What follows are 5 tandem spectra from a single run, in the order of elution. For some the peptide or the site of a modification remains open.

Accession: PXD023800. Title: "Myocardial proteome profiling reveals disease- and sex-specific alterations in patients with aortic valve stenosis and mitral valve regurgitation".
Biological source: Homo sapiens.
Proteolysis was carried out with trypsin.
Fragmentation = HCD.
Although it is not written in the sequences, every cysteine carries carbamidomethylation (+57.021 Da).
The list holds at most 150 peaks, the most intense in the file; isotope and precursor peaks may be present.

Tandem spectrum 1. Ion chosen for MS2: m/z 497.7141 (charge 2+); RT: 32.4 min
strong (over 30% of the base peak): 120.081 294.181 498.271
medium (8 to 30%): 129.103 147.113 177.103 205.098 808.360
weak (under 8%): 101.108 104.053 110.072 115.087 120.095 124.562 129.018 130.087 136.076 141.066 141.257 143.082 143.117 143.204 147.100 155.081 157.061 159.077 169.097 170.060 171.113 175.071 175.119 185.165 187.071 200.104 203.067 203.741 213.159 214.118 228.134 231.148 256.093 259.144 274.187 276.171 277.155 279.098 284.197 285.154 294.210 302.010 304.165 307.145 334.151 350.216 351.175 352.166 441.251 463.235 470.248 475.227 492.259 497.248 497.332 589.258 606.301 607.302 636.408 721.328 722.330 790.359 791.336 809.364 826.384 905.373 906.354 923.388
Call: ADSDNW(+31.99)VR, probability 0.90
Backbone bonds with an ion: 7 of 7 | Protein match: Titin (TTN, Q8WZ42)
Peaks accounted for: 159.077 a(2), 175.119 y(1), 187.071 b(2), 256.093 b(3)-18, 274.187 y(2), 352.166 y(5)-18^2+, 475.227 y(3)-17, 492.259 y(3), 606.301 y(4), 607.302 y(4) iso1, 721.328 y(5), 722.330 y(5) iso1, 791.336 y(6)-17, 808.360 y(6), 809.364 y(6) iso1, 905.373 y(7)-18, 906.354 y(7)-17, 923.388 y(7)

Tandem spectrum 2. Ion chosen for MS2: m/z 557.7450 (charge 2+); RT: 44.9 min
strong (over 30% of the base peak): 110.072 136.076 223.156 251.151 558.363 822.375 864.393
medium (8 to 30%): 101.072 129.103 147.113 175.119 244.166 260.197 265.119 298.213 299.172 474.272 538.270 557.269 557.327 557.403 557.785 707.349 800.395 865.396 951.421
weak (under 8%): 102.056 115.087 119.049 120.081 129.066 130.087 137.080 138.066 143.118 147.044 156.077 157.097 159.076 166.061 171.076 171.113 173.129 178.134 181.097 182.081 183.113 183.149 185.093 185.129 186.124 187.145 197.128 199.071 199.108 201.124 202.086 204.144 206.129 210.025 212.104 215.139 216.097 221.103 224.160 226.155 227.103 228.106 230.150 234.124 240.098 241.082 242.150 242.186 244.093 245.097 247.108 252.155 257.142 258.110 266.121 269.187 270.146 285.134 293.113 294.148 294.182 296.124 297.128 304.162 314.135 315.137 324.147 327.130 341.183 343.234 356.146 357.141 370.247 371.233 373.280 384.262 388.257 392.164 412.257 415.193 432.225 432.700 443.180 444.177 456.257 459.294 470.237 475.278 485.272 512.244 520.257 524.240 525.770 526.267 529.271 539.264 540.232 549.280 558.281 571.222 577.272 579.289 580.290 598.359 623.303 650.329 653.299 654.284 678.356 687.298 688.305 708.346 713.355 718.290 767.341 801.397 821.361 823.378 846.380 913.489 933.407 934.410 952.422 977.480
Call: YEENFQER, probability 0.85; or anything else, probability 0.15
Backbone bonds with an ion: 6 of 7 | Protein match: Alpha-protein kinase 2 (ALPK2, Q86TB3)
Peaks accounted for: 101.072 immonium Q, 102.056 immonium E, 120.081 immonium F, 136.076 immonium Y, 137.080 immonium Y iso1, 175.119 y(1), 265.119 a(2), 266.121 a(2) iso1, 293.113 b(2), 304.162 y(2), 415.193 y(3)-17, 432.225 y(3), 579.289 y(4), 580.290 y(4) iso1, 822.375 y(6), 823.378 y(6) iso1, 933.407 y(7)-18, 934.410 y(7)-18 iso1, 951.421 y(7), 952.422 y(7) iso1

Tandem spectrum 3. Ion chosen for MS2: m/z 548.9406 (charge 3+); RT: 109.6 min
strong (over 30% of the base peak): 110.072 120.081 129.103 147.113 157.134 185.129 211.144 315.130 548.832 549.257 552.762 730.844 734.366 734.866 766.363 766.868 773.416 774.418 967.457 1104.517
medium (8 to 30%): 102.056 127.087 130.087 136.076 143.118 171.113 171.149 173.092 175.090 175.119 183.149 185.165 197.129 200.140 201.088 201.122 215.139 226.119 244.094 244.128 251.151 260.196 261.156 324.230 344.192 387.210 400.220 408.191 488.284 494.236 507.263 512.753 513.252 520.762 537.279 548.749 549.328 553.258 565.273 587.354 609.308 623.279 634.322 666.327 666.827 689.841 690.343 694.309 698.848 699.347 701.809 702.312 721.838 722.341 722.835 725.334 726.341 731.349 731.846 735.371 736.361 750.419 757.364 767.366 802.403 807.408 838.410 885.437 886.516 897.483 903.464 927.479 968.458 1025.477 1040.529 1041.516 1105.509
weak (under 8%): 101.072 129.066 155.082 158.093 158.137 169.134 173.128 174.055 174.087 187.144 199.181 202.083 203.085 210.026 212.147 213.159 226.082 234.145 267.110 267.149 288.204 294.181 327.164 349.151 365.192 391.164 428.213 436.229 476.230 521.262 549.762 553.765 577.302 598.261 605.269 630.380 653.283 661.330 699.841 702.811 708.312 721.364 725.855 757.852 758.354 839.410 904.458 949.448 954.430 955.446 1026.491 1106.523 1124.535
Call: LAENIHELW(+31.99)VM(+15.99)NK, probability 0.90
Backbone bonds with an ion: 12 of 12 | Protein match: Ryanodine receptor 2 (RYR2, Q92736)
Peaks accounted for: 102.056 immonium E, 110.072 immonium H, 129.103 y(1)-18, 130.087 y(1)-17, 147.113 y(1), 157.134 a(2), 158.137 a(2) iso1, 185.129 b(2), 244.128 y(2)-17, 261.156 y(2), 315.130 int AEN, 344.192 y(3)-64, 365.192 int NIH, 391.164 y(3)-17, 400.220 a(4), 408.191 y(3), 428.213 b(4), 494.236 int ENIH, 507.263 y(4), 520.762 y(8)-64^2+, 521.262 y(8)-64^2+ iso1, 552.762 y(8)^2+, 577.302 y(9)-64^2+, 598.261 int HELW(+31.99), 609.308 y(9)^2+, 634.322 y(10)-64^2+, 661.330 b(6)-17, 666.327 y(10)^2+, 666.827 y(10)^2+ iso1, 698.848 y(11)-64^2+, 699.347 y(11)-64^2+ iso1, 708.312 y(5)-17, 721.838 y(11)-18^2+, 722.341 y(11)-17^2+, 725.334 y(5), 726.341 y(5) iso1, 730.844 y(11)^2+, 731.349 y(11)^2+ iso1, 731.846 y(11)^2+ iso2, 734.366 y(12)-64^2+, 734.866 y(12)-64^2+ iso1, 735.371 y(12)-64^2+ iso2, 757.364 y(12)-18^2+, 757.852 y(12)-17^2+, 758.354 y(12)-17^2+ iso1, 766.363 y(12)^2+, 766.868 y(12)^2+ iso1, 767.366 y(12)^2+ iso2, 774.418 y(6)-64, 807.408 b(7), 838.410 y(6), 839.410 y(6) iso1, 903.464 b(8)-17, 949.448 y(7)-18, 967.457 y(7), 968.458 y(7) iso1, 1104.517 y(8)

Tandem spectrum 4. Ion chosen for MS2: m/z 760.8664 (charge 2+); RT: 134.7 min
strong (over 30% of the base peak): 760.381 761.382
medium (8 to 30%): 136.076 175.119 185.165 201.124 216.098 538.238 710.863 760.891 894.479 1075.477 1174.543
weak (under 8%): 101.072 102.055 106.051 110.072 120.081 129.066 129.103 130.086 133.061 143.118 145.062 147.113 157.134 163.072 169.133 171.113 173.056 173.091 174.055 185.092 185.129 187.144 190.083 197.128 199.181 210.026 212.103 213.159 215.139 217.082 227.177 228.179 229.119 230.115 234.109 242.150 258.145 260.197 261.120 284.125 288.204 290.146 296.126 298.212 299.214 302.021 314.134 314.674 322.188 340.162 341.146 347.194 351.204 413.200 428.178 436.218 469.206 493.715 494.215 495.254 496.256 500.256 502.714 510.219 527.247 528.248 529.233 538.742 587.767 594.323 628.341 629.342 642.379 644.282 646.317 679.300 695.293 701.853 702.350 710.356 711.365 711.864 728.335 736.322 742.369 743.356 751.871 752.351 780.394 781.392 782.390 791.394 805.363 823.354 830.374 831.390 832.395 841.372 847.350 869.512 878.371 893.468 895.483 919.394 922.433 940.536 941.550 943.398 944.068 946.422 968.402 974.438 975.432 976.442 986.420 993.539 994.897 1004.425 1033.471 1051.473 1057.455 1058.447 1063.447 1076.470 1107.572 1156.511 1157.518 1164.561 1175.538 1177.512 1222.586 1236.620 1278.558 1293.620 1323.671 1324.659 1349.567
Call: EVGPADQGSYAVIAGS, probability 0.90
Backbone bonds with an ion: 7 of 15 | Protein match: Myosin-binding protein C, cardiac-type (MYBPC3, Q14896)
Peaks accounted for: 101.072 immonium Q, 102.055 a(1), 106.051 y(1), 136.076 immonium Y, 145.062 y(2)-18, 163.072 y(2), 201.124 a(2), 216.098 y(3)-18, 229.119 b(2), 234.109 y(3), 242.150 int IAG, 258.145 a(3), 284.125 int PAD, 341.146 int GPAD, 347.194 y(4), 436.218 b(5)-18, 469.206 int PADQG, 736.322 b(8)-18, 752.351 parent-17^2+, 823.354 b(9)-18, 841.372 b(9), 986.420 b(10)-18, 1057.455 b(11)-18, 1075.477 b(11), 1174.543 b(12), 1175.538 b(12) iso1

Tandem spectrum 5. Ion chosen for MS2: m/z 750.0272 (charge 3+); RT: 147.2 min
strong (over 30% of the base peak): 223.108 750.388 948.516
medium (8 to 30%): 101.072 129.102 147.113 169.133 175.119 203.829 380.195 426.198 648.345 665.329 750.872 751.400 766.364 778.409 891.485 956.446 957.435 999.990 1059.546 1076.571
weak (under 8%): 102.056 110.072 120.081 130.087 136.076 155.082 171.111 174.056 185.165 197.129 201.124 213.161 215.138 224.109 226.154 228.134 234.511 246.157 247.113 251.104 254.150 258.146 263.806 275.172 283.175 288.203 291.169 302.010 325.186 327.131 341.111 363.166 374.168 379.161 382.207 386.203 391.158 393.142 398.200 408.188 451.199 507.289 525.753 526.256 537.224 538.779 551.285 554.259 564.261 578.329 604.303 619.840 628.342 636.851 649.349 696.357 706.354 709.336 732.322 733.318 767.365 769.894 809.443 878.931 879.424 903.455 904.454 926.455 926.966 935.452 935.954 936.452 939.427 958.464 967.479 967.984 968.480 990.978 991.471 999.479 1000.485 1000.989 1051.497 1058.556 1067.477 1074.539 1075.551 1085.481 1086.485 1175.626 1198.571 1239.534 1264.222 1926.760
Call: SYQLRPGTM(+15.99)IEW(+3.99)GNYWAR, probability 0.70; or SYQLRP(+15.99)GTMIEW(+3.99)GNYWAR, probability 0.20
These differ only in where the modification sits.
Protein match: Protein NipSnap homolog 2 (NIPSNAP2, O75323)
Peaks accounted for (top candidate): 101.072 immonium Q, 102.056 immonium E, 136.076 immonium Y, 175.119 y(1), 223.108 a(2), 224.109 a(2) iso1, 246.157 y(2), 251.104 b(2), 379.161 b(3), 525.753 b(9)^2+, 648.345 b(5), 649.349 b(5) iso1, 709.336 y(5), 766.364 y(6), 767.365 y(6) iso1, 878.931 y(14)^2+, 903.455 b(8), 904.454 b(8) iso1, 926.455 y(15)-18^2+, 935.452 y(15)^2+, 935.954 y(15)^2+ iso1, 936.452 y(15)^2+ iso2, 939.427 y(7)-17, 956.446 y(7), 990.978 y(16)-17^2+, 991.471 y(16)-17^2+ iso1, 999.479 y(16)^2+, 1067.477 y(8)-18, 1085.481 y(8), 1086.485 y(8) iso1, 1198.571 y(9)